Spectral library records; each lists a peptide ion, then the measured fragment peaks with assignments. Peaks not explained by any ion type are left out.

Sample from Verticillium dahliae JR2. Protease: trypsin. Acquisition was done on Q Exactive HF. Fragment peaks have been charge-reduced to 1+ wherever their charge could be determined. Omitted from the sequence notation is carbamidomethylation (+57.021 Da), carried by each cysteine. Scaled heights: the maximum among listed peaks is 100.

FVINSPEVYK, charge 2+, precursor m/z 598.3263
[84.045, 5%] imm(E-H2O)
[84.081, 11%] imm(K-NH3)
[86.097, 65%] imm(L/I)
[102.056, 4%] imm(E)
[120.081, 80%] imm(F)
[129.103, 25%] y1-H2O
[130.087, 6%] y1-NH3
[136.076, 16%] imm(Y)
[147.113, 10%] y1
[200.139, 5%] int(IN-CO)
[201.123, 10%] int(EV-CO)
[219.149, 100%] a2
[227.103, 7%] int(PE)
[228.134, 8%] int(IN)
[229.118, 43%] int(EV)
[247.144, 43%] b2
[310.176, 12%] y2
[326.171, 13%] int(PEV)
[409.245, 7%] y3
[635.341, 23%] y5
[722.373, 21%] y6
[819.387, 4%] y7-NH3
[836.416, 34%] y7
[932.468, 4%] y8-NH3
[949.500, 47%] y8
Probability: 0.90